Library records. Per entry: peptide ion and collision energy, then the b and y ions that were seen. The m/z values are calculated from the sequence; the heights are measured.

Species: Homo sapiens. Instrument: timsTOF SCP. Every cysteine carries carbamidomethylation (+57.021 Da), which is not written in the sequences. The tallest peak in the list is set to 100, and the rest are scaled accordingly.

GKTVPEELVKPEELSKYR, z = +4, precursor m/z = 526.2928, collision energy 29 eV
511.269 (100%) y8^2
338.182 (87%) y2
466.277 (76%) y3
858.962 (74%) y14^2
553.309 (63%) y4
333.700 (46%) y5^2
681.393 (43%) y11^2
306.671 (41%) b6^2
575.317 (41%) y9^2
666.393 (40%) y5
541.316 (39%) b10^2
810.436 (39%) y13^2
287.171 (37%) b3
624.851 (35%) y10^2
745.914 (35%) y12^2
483.293 (32%) b5
924.479 (26%) y7
386.240 (24%) b4
612.335 (24%) b6
427.735 (22%) b8^2
795.436 (18%) y6
654.364 (14%) b12^2
1021.531 (14%) y8
953.530 (13%) b9
741.378 (12%) b7
854.462 (10%) b8

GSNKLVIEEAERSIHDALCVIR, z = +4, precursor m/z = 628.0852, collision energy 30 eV
592.316 (100%) y10^2
423.729 (67%) y7^2
834.928 (66%) y14^2
492.258 (65%) y8^2
547.302 (65%) y4
660.386 (59%) y5
288.203 (52%) y2
763.912 (52%) b14^2
387.199 (43%) b4
731.423 (42%) y6
500.283 (41%) b5
899.449 (22%) y15^2
1005.525 (18%) y17^2
599.351 (17%) b6
846.450 (15%) y7

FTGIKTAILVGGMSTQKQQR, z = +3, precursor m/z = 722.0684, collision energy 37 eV
394.722 (100%) y6^2
249.123 (94%) b2
532.269 (88%) y9^2
559.331 (88%) y4
503.759 (81%) y8^2
873.488 (79%) y16^2
1063.531 (77%) y9
431.236 (72%) y3
875.469 (70%) y7
610.314 (51%) y11^2
945.577 (48%) b9
687.390 (46%) y5
438.238 (42%) y7^2
560.780 (42%) y10^2
719.409 (37%) b7
832.493 (25%) b8
1120.553 (22%) y10
723.398 (20%) y13^2

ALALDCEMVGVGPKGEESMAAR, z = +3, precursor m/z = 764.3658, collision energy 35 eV
256.166 (100%) b3
644.819 (91%) y13^2
484.277 (90%) b5
566.774 (87%) y11^2
538.264 (72%) y10^2
759.874 (72%) y15^2
694.354 (69%) y14^2
904.410 (68%) y17^2
1018.466 (67%) y19^2
824.395 (64%) y16^2
1053.984 (64%) y20^2
850.372 (61%) y8
961.924 (61%) y18^2
664.308 (60%) y6
814.395 (57%) b16^2
369.250 (52%) b4
1075.520 (49%) y10
773.350 (47%) b7
721.363 (45%) b14^2
793.351 (45%) y7
489.737 (42%) y9^2
535.266 (42%) y5
1132.542 (37%) y11
246.156 (35%) y2
644.307 (35%) b6
904.390 (25%) b8
448.234 (24%) y4
1288.631 (9%) y13

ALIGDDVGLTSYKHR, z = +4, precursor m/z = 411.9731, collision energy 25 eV
396.212 (100%) y6^2
603.336 (75%) y4
345.688 (58%) y5^2
530.799 (50%) y9^2
481.264 (48%) y8^2
904.500 (46%) y7
585.288 (35%) b6
440.273 (29%) y3
791.416 (20%) y6
690.368 (15%) y5
312.178 (11%) y2

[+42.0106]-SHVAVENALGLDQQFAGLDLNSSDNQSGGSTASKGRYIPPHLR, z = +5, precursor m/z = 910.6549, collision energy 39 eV
665.325 (100%) b6
619.367 (89%) y5
425.706 (82%) b8^2
437.214 (75%) b4
567.301 (72%) b11^2
820.455 (70%) y15^2
390.188 (63%) b7^2
510.759 (62%) b10^2
267.109 (60%) b2
697.904 (60%) y12^2
848.966 (59%) y16^2
536.283 (55%) b5
624.815 (53%) b12^2
522.315 (50%) y4
850.405 (47%) b8
956.511 (47%) y18^2
366.177 (44%) b3
826.407 (44%) b15^2
963.489 (44%) b9
892.482 (43%) y17^2
779.368 (40%) b7
688.844 (39%) b13^2
482.248 (37%) b9^2
1020.511 (36%) b10
554.822 (35%) y9^2
732.452 (27%) y6
1133.595 (21%) b11
1248.622 (20%) b12
748.428 (9%) y13^2
752.873 (9%) b14^2

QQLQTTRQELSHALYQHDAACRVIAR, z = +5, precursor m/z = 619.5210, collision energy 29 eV
584.804 (100%) y10^2
730.365 (76%) y12^2
458.761 (68%) y8^2
822.425 (63%) y14^2
648.833 (58%) y11^2
516.274 (48%) y9^2
786.907 (44%) y13^2
359.240 (42%) y3
370.208 (30%) b3
257.124 (16%) b2

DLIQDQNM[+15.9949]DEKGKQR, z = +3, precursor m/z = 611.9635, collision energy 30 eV
803.386 (100%) y13^2
561.272 (59%) y9^2
746.844 (47%) y12^2
625.301 (38%) y10^2
682.815 (35%) y11^2
342.202 (31%) b3
504.251 (31%) y8^2
470.261 (30%) b4
431.272 (28%) y3
745.432 (26%) y6
488.294 (25%) y4
616.389 (25%) y5
229.118 (24%) b2
303.178 (23%) y2
713.346 (22%) b6
430.733 (21%) y7^2
860.458 (15%) y7

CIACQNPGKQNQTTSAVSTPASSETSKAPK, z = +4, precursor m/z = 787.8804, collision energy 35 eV
315.203 (100%) y3
551.791 (98%) y11^2
750.838 (80%) b13^2
730.883 (75%) y15^2
274.122 (69%) b2
579.263 (69%) b10^2
515.234 (66%) b9^2
760.420 (61%) y7
633.248 (59%) b5
934.484 (59%) y9
345.159 (58%) b3
636.285 (48%) b11^2
747.291 (48%) b6
1005.521 (41%) y10
1102.574 (35%) y11

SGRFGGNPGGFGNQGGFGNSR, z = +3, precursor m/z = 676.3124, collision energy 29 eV
676.316 (100%) b7
694.327 (46%) y7
676.311 (42%) y14^2
433.215 (34%) y4
637.305 (29%) y6
415.699 (22%) b9^2
667.305 (21%) b14^2
444.210 (19%) b10^2
580.284 (19%) y5
830.390 (19%) b9
387.188 (18%) b8^2
887.412 (17%) b10
822.385 (13%) y8
468.718 (13%) y9^2
603.276 (13%) b13^2
724.327 (12%) b16^2
411.696 (11%) y8^2
695.816 (10%) b15^2
262.151 (9%) y2
301.162 (9%) b3
546.255 (9%) b12^2
290.646 (9%) y5^2
497.228 (9%) y10^2
1034.480 (9%) b11
993.450 (9%) y10
936.428 (8%) y9
1091.502 (8%) b12
599.273 (8%) y12^2
797.861 (7%) b17^2
570.763 (7%) y11^2
773.369 (6%) b8
448.230 (6%) b4
826.372 (6%) b18^2
562.273 (5%) b6
1197.540 (5%) y12
790.353 (5%) y17^2
517.744 (5%) b11^2
376.194 (5%) y3
338.662 (4%) b7^2
1140.518 (3%) y11
1254.561 (3%) y13
505.252 (1%) b5
1205.545 (1%) b13

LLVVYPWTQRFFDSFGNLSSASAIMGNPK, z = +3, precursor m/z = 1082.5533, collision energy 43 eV
425.312 (100%) b4
326.244 (97%) b3
415.230 (81%) y4
685.428 (79%) b6
1329.642 (79%) y24^2
659.354 (68%) y6
227.175 (66%) b2
1346.673 (65%) y14
546.270 (61%) y5
730.392 (59%) y7
1062.525 (59%) y11
208.119 (54%) y4^2
817.424 (34%) y8
588.376 (30%) b5
975.493 (29%) y10
979.004 (26%) b16^2
244.166 (11%) y2
972.555 (11%) b8